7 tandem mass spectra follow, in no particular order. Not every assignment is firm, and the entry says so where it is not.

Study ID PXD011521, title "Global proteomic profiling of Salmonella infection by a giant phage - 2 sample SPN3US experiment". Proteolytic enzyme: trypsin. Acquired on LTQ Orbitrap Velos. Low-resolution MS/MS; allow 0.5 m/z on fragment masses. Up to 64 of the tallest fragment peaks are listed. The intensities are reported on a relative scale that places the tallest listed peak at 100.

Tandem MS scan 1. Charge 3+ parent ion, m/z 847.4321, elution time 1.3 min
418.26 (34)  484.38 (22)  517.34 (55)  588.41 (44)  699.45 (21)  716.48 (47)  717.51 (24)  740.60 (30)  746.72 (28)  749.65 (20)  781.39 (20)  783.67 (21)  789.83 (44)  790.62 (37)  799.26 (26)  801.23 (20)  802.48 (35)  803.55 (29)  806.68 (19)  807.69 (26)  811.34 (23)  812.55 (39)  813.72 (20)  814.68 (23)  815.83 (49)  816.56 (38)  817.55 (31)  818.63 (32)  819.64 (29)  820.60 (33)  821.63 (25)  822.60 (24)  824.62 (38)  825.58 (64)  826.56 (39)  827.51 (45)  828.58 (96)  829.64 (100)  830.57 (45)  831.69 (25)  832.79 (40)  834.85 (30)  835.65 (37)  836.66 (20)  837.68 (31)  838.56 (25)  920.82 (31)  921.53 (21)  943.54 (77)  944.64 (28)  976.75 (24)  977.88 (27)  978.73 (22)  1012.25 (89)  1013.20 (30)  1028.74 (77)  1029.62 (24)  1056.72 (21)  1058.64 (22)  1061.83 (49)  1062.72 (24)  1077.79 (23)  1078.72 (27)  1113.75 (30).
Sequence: SILAVTNEPDVDQTIVQQAVQDR via the M+1 peak [leaning]; or SILAVTN[+0.9840]EPDVDQTIVQQAVQDR [doubtful]; or SILAVTNEPDVDQ[+0.9840]TIVQQAVQDR [doubtful]
Either deamidation, or the instrument picked a heavier isotope.
Measured neutral mass: 2539.274 Da (M+1 peak)
Peak labels (top candidate):
418.26 (34)[y3+]  484.38 (22)[b5+]  517.34 (55)[y4+]  588.41 (44)[y5+]  699.45 (21)[b7+]  716.48 (47)[y6+]  717.51 (24)[y6+ iso1]  740.60 (30)[n/a]  746.72 (28)[n/a]  749.65 (20)[n/a]  781.39 (20)[n/a]  783.67 (21)[n/a]  789.83 (44)[n/a]  790.62 (37)[n/a]  799.26 (26)[b15++ or y14-H2O++]  801.23 (20)[n/a]  802.48 (35)[n/a]  803.55 (29)[n/a]  806.68 (19)[n/a]  807.69 (26)[n/a]  811.34 (23)[n/a]  812.55 (39)[n/a]  813.72 (20)[n/a]  814.68 (23)[n/a]  815.83 (49)[n/a]  816.56 (38)[n/a]  817.55 (31)[n/a]  818.63 (32)[n/a]  819.64 (29)[n/a]  820.60 (33)[n/a]  821.63 (25)[n/a]  822.60 (24)[n/a]  824.62 (38)[n/a]  825.58 (64)[n/a]  826.56 (39)[n/a]  827.51 (45)[n/a]  828.58 (96)[b8+]  829.64 (100)[n/a]  830.57 (45)[n/a]  831.69 (25)[n/a]  832.79 (40)[n/a]  834.85 (30)[n/a]  835.65 (37)[n/a]  836.66 (20)[n/a]  837.68 (31)[n/a]  838.56 (25)[n/a]  920.82 (31)[n/a]  921.53 (21)[n/a]  943.54 (77)[y8+]  944.64 (28)[y8+ iso1]  976.75 (24)[b18++]  977.88 (27)[n/a]  978.73 (22)[n/a]  1012.25 (89)[b19++]  1013.20 (30)[n/a]  1028.74 (77)[y18++]  1029.62 (24)[n/a]  1056.72 (21)[y9+]  1058.64 (22)[n/a]  1061.83 (49)[b20++]  1062.72 (24)[n/a]  1077.79 (23)[n/a]  1078.72 (27)[n/a]  1113.75 (30)[y20++].

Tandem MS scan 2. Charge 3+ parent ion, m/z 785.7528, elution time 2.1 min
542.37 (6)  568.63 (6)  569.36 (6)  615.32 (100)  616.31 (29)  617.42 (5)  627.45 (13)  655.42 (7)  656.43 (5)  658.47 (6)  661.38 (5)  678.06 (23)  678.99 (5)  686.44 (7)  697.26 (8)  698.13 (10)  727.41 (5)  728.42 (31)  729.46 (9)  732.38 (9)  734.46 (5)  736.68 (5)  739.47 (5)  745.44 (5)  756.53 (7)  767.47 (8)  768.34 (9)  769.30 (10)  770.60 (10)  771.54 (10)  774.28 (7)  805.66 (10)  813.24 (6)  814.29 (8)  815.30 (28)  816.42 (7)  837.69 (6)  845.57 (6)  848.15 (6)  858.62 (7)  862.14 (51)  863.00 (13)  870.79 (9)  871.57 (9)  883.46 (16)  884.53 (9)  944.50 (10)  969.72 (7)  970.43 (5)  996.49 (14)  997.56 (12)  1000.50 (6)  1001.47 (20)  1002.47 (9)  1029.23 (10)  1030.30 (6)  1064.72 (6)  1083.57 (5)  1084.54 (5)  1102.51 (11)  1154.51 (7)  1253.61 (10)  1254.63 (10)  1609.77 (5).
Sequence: AGVSNLLDILSAVTGQ[+0.9840]SIPELEK [confident]
Mass error: -9.1 ppm; Intensity explained: 63%; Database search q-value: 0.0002; Measured neutral mass: 2354.237 Da
Peak labels:
542.37 (6)[n/a]  568.63 (6)[n/a]  569.36 (6)[n/a]  615.32 (100)[y5+]  616.31 (29)[y5+ iso1]  617.42 (5)[n/a]  627.45 (13)[b13++]  655.42 (7)[b7+]  656.43 (5)[n/a]  658.47 (6)[n/a]  661.38 (5)[n/a]  678.06 (23)[b14++]  678.99 (5)[n/a]  686.44 (7)[n/a]  697.26 (8)[n/a]  698.13 (10)[n/a]  727.41 (5)[n/a]  728.42 (31)[y6+]  729.46 (9)[y6+ iso1]  732.38 (9)[n/a]  734.46 (5)[n/a]  736.68 (5)[n/a]  739.47 (5)[n/a]  745.44 (5)[n/a]  756.53 (7)[n/a]  767.47 (8)[n/a]  768.34 (9)[n/a]  769.30 (10)[n/a]  770.60 (10)[n/a]  771.54 (10)[n/a]  774.28 (7)[n/a]  805.66 (10)[b17-H2O++]  813.24 (6)[n/a]  814.29 (8)[n/a]  815.30 (28)[y7+]  816.42 (7)[y7+ iso1]  837.69 (6)[n/a]  845.57 (6)[n/a]  848.15 (6)[n/a]  858.62 (7)[n/a]  862.14 (51)[b18-H2O++]  863.00 (13)[n/a]  870.79 (9)[b18++]  871.57 (9)[n/a]  883.46 (16)[b9+]  884.53 (9)[b9+ iso1]  944.50 (10)[y8+]  969.72 (7)[n/a]  970.43 (5)[n/a]  996.49 (14)[b10+]  997.56 (12)[n/a]  1000.50 (6)[n/a]  1001.47 (20)[y9+]  1002.47 (9)[y9+ iso1]  1029.23 (10)[n/a]  1030.30 (6)[n/a]  1064.72 (6)[y20++]  1083.57 (5)[b11+]  1084.54 (5)[y10-H2O+]  1102.51 (11)[y10+]  1154.51 (7)[b12+]  1253.61 (10)[b13+]  1254.63 (10)[y12-H2O+]  1609.77 (5)[b17-H2O+].

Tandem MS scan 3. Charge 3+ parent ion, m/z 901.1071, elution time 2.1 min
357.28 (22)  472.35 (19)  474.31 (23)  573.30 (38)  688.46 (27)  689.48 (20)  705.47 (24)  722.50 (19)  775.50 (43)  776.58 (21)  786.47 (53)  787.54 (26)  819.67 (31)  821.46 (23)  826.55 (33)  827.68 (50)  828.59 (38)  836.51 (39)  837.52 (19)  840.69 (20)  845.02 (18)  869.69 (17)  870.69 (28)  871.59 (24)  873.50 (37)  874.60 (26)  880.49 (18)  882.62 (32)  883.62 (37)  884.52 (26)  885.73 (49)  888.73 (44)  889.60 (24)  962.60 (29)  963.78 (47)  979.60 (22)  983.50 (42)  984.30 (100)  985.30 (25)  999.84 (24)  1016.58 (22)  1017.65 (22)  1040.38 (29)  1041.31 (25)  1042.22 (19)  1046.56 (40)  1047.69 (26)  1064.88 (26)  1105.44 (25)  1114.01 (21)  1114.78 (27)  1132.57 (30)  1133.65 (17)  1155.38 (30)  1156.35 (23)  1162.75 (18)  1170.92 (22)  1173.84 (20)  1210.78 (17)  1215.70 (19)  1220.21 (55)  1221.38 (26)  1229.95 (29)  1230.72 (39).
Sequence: GNLGFLTDLDPDNALQ[+0.9840]QLSDVLEGR [doubtful]; or GNLGFLTDLDPDN[+0.9840]ALQQLSDVLEGR [doubtful]; or GNLGFLTDLDPDNALQQ[+0.9840]LSDVLEGR [doubtful]; or GN[+0.9840]LGFLTDLDPDNALQQLSDVLEGR [doubtful]
Too few site-determining ions to place the modification firmly.
Measured neutral mass: 2700.299 Da
Peak labels (top candidate):
357.28 (22)[n/a]  472.35 (19)[b5-NH3+]  474.31 (23)[y4+]  573.30 (38)[y5+]  688.46 (27)[y6+]  689.48 (20)[n/a]  705.47 (24)[n/a]  722.50 (19)[y13++ or b14++]  775.50 (43)[y7+]  776.58 (21)[y7+ iso1]  786.47 (53)[n/a]  787.54 (26)[n/a]  819.67 (31)[n/a]  821.46 (23)[n/a]  826.55 (33)[n/a]  827.68 (50)[n/a]  828.59 (38)[n/a]  836.51 (39)[n/a]  837.52 (19)[n/a]  840.69 (20)[n/a]  845.02 (18)[n/a]  869.69 (17)[n/a]  870.69 (28)[n/a]  871.59 (24)[n/a]  873.50 (37)[n/a]  874.60 (26)[n/a]  880.49 (18)[n/a]  882.62 (32)[n/a]  883.62 (37)[n/a]  884.52 (26)[n/a]  885.73 (49)[n/a]  888.73 (44)[y8+]  889.60 (24)[y8+ iso1]  962.60 (29)[n/a]  963.78 (47)[n/a]  979.60 (22)[n/a]  983.50 (42)[n/a]  984.30 (100)[n/a]  985.30 (25)[n/a]  999.84 (24)[n/a]  1016.58 (22)[y9+]  1017.65 (22)[n/a]  1040.38 (29)[n/a]  1041.31 (25)[n/a]  1042.22 (19)[n/a]  1046.56 (40)[b10+]  1047.69 (26)[b10+ iso1]  1064.88 (26)[n/a]  1105.44 (25)[n/a]  1114.01 (21)[n/a]  1114.78 (27)[b21++]  1132.57 (30)[n/a]  1133.65 (17)[n/a]  1155.38 (30)[n/a]  1156.35 (23)[n/a]  1162.75 (18)[n/a]  1170.92 (22)[n/a]  1173.84 (20)[n/a]  1210.78 (17)[n/a]  1215.70 (19)[n/a]  1220.21 (55)[n/a]  1221.38 (26)[n/a]  1229.95 (29)[n/a]  1230.72 (39)[n/a].

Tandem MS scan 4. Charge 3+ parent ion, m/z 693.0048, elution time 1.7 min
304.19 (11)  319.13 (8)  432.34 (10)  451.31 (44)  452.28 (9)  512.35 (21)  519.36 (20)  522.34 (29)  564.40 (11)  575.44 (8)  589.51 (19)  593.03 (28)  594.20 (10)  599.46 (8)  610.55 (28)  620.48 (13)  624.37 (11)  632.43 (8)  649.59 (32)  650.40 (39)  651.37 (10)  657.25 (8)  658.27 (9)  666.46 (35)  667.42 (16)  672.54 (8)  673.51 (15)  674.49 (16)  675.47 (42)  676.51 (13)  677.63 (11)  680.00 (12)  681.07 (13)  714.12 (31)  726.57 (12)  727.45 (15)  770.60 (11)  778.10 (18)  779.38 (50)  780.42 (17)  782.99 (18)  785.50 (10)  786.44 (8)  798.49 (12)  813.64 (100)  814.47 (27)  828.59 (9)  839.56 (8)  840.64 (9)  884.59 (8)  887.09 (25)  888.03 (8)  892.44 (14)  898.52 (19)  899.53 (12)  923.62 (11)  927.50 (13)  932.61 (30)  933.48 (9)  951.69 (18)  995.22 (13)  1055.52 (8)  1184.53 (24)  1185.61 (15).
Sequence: VLADLSQAEQELEQAFER via the M+1 peak [fairly confident]
Intensity explained: 63%; Measured neutral mass: 2075.993 Da (M+1 peak)
Peak labels:
304.19 (11)[y2+]  319.13 (8)[n/a]  432.34 (10)[n/a]  451.31 (44)[y3+]  452.28 (9)[y3+ iso1]  512.35 (21)[b5+]  519.36 (20)[n/a]  522.34 (29)[y4+]  564.40 (11)[n/a]  575.44 (8)[y9++]  589.51 (19)[n/a]  593.03 (28)[b11++]  594.20 (10)[n/a]  599.46 (8)[b6+]  610.55 (28)[n/a]  620.48 (13)[n/a]  624.37 (11)[n/a]  632.43 (8)[n/a]  649.59 (32)[b12++]  650.40 (39)[y5+]  651.37 (10)[y5+ iso1]  657.25 (8)[n/a]  658.27 (9)[n/a]  666.46 (35)[y11-H2O++]  667.42 (16)[n/a]  672.54 (8)[n/a]  673.51 (15)[n/a]  674.49 (16)[n/a]  675.47 (42)[y11++]  676.51 (13)[n/a]  677.63 (11)[n/a]  680.00 (12)[n/a]  681.07 (13)[n/a]  714.12 (31)[b13++]  726.57 (12)[n/a]  727.45 (15)[b7+]  770.60 (11)[n/a]  778.10 (18)[b14++]  779.38 (50)[y6+]  780.42 (17)[y6+ iso1]  782.99 (18)[y13++]  785.50 (10)[n/a]  786.44 (8)[n/a]  798.49 (12)[b8+]  813.64 (100)[b15++]  814.47 (27)[n/a]  828.59 (9)[n/a]  839.56 (8)[y14++]  840.64 (9)[n/a]  884.59 (8)[n/a]  887.09 (25)[b16++]  888.03 (8)[n/a]  892.44 (14)[y7+]  898.52 (19)[n/a]  899.53 (12)[n/a]  923.62 (11)[n/a]  927.50 (13)[b9+]  932.61 (30)[y16++]  933.48 (9)[n/a]  951.69 (18)[b17++]  995.22 (13)[n/a]  1055.52 (8)[b10+]  1184.53 (24)[b11+]  1185.61 (15)[b11+ iso1].

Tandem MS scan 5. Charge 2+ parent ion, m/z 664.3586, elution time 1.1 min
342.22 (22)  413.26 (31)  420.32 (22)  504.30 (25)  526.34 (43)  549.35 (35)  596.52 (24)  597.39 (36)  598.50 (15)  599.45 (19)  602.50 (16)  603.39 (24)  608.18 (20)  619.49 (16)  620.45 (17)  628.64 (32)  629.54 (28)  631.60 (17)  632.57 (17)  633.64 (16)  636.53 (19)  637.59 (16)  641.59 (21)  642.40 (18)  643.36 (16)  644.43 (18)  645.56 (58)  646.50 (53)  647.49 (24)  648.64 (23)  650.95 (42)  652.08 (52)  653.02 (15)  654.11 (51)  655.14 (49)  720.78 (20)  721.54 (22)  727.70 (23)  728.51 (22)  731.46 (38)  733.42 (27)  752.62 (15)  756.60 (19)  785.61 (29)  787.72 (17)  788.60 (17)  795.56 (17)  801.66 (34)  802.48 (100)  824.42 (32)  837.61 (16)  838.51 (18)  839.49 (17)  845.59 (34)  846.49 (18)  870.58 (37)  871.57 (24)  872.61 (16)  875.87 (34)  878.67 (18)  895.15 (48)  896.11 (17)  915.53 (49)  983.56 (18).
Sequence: [+42.0106]-IDAALAQVDTLR [leaning]
Measured neutral mass: 1326.703 Da
Peak labels:
342.22 (22)[b3+]  413.26 (31)[b4+]  420.32 (22)[n/a]  504.30 (25)[y4+]  526.34 (43)[b5+]  549.35 (35)[n/a]  596.52 (24)[n/a]  597.39 (36)[b6+]  598.50 (15)[b6+ iso1]  599.45 (19)[n/a]  602.50 (16)[n/a]  603.39 (24)[y5+]  608.18 (20)[n/a]  619.49 (16)[n/a]  620.45 (17)[n/a]  628.64 (32)[n/a]  629.54 (28)[n/a]  631.60 (17)[n/a]  632.57 (17)[n/a]  633.64 (16)[n/a]  636.53 (19)[n/a]  637.59 (16)[n/a]  641.59 (21)[n/a]  642.40 (18)[n/a]  643.36 (16)[n/a]  644.43 (18)[n/a]  645.56 (58)[n/a]  646.50 (53)[n/a]  647.49 (24)[n/a]  648.64 (23)[n/a]  650.95 (42)[n/a]  652.08 (52)[n/a]  653.02 (15)[n/a]  654.11 (51)[n/a]  655.14 (49)[n/a]  720.78 (20)[n/a]  721.54 (22)[n/a]  727.70 (23)[n/a]  728.51 (22)[n/a]  731.46 (38)[y6+]  733.42 (27)[n/a]  752.62 (15)[n/a]  756.60 (19)[n/a]  785.61 (29)[n/a]  787.72 (17)[n/a]  788.60 (17)[n/a]  795.56 (17)[n/a]  801.66 (34)[n/a]  802.48 (100)[y7+]  824.42 (32)[b8+]  837.61 (16)[n/a]  838.51 (18)[n/a]  839.49 (17)[n/a]  845.59 (34)[n/a]  846.49 (18)[n/a]  870.58 (37)[n/a]  871.57 (24)[n/a]  872.61 (16)[n/a]  875.87 (34)[n/a]  878.67 (18)[n/a]  895.15 (48)[n/a]  896.11 (17)[n/a]  915.53 (49)[y8+]  983.56 (18)[n/a].

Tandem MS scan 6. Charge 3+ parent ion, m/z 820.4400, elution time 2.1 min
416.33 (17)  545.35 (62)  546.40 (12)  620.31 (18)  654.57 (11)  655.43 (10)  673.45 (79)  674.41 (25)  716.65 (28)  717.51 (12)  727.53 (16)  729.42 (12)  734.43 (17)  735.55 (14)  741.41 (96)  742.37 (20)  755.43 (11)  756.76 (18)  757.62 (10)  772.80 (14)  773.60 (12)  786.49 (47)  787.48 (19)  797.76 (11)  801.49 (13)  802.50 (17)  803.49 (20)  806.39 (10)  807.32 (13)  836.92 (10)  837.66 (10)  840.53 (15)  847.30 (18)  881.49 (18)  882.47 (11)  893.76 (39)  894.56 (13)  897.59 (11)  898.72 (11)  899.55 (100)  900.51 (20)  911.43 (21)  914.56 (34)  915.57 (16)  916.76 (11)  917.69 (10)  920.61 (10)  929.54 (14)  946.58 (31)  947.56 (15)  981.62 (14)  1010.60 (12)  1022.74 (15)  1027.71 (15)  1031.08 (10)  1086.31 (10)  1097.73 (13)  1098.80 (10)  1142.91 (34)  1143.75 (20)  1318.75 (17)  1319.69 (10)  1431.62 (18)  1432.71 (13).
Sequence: YTELLNLVNEEILQLQEQLR via the M+1 peak [fairly confident]
Intensity explained: 46%; Measured neutral mass: 2458.298 Da (M+1 peak)
Peak labels:
416.33 (17)[y3+]  545.35 (62)[y4+]  546.40 (12)[y4+ iso1]  620.31 (18)[b5+]  654.57 (11)[n/a]  655.43 (10)[n/a]  673.45 (79)[y5+]  674.41 (25)[y5+ iso1]  716.65 (28)[b12++]  717.51 (12)[n/a]  727.53 (16)[n/a]  729.42 (12)[n/a]  734.43 (17)[b6+]  735.55 (14)[n/a]  741.41 (96)[n/a]  742.37 (20)[n/a]  755.43 (11)[n/a]  756.76 (18)[n/a]  757.62 (10)[n/a]  772.80 (14)[n/a]  773.60 (12)[n/a]  786.49 (47)[y6+]  787.48 (19)[y6+ iso1]  797.76 (11)[n/a]  801.49 (13)[n/a]  802.50 (17)[n/a]  803.49 (20)[n/a]  806.39 (10)[y13++]  807.32 (13)[n/a]  836.92 (10)[b14++]  837.66 (10)[n/a]  840.53 (15)[n/a]  847.30 (18)[n/a]  881.49 (18)[n/a]  882.47 (11)[n/a]  893.76 (39)[b15++]  894.56 (13)[n/a]  897.59 (11)[n/a]  898.72 (11)[n/a]  899.55 (100)[n/a]  900.51 (20)[n/a]  911.43 (21)[n/a]  914.56 (34)[y7+]  915.57 (16)[y7+ iso1]  916.76 (11)[n/a]  917.69 (10)[n/a]  920.61 (10)[n/a]  929.54 (14)[b8-NH3+]  946.58 (31)[b8+]  947.56 (15)[b8+ iso1]  981.62 (14)[n/a]  1010.60 (12)[y8-NH3+]  1022.74 (15)[n/a]  1027.71 (15)[y8+]  1031.08 (10)[n/a]  1086.31 (10)[b18++]  1097.73 (13)[y18++]  1098.80 (10)[n/a]  1142.91 (34)[b19++]  1143.75 (20)[n/a]  1318.75 (17)[b11+]  1319.69 (10)[b11+ iso1]  1431.62 (18)[n/a]  1432.71 (13)[n/a].

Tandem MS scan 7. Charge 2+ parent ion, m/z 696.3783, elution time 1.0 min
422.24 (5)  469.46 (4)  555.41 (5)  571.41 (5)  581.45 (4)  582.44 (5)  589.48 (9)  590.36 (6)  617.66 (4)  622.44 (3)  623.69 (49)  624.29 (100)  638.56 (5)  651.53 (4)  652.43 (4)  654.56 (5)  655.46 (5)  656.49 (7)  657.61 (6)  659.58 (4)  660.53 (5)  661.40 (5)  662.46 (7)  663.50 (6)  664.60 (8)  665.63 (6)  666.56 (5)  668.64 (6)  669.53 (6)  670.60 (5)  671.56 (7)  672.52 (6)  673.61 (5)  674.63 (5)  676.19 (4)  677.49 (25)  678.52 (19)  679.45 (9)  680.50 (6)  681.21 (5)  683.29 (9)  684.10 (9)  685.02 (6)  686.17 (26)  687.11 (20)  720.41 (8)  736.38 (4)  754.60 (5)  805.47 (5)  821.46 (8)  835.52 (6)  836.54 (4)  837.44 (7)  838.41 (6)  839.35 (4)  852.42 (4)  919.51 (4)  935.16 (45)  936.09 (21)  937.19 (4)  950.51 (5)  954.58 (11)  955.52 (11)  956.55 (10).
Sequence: VITQLTGGLAGM[+31.9898]AK [doubtful]
Measured neutral mass: 1390.742 Da
Peak labels:
422.24 (5)[n/a]  469.46 (4)[n/a]  555.41 (5)[b5+]  571.41 (5)[n/a]  581.45 (4)[n/a]  582.44 (5)[n/a]  589.48 (9)[n/a]  590.36 (6)[n/a]  617.66 (4)[n/a]  622.44 (3)[y6+]  623.69 (49)[n/a]  624.29 (100)[n/a]  638.56 (5)[n/a]  651.53 (4)[n/a]  652.43 (4)[n/a]  654.56 (5)[n/a]  655.46 (5)[n/a]  656.49 (7)[b6+]  657.61 (6)[n/a]  659.58 (4)[n/a]  660.53 (5)[n/a]  661.40 (5)[n/a]  662.46 (7)[n/a]  663.50 (6)[n/a]  664.60 (8)[n/a]  665.63 (6)[n/a]  666.56 (5)[n/a]  668.64 (6)[n/a]  669.53 (6)[n/a]  670.60 (5)[n/a]  671.56 (7)[n/a]  672.52 (6)[n/a]  673.61 (5)[n/a]  674.63 (5)[n/a]  676.19 (4)[n/a]  677.49 (25)[n/a]  678.52 (19)[n/a]  679.45 (9)[n/a]  680.50 (6)[n/a]  681.21 (5)[n/a]  683.29 (9)[n/a]  684.10 (9)[n/a]  685.02 (6)[n/a]  686.17 (26)[n/a]  687.11 (20)[n/a]  720.41 (8)[n/a]  736.38 (4)[y8+]  754.60 (5)[n/a]  805.47 (5)[n/a]  821.46 (8)[n/a]  835.52 (6)[n/a]  836.54 (4)[n/a]  837.44 (7)[y9+]  838.41 (6)[n/a]  839.35 (4)[n/a]  852.42 (4)[n/a]  919.51 (4)[n/a]  935.16 (45)[n/a]  936.09 (21)[n/a]  937.19 (4)[n/a]  950.51 (5)[y10+]  954.58 (11)[b10+]  955.52 (11)[n/a]  956.55 (10)[n/a].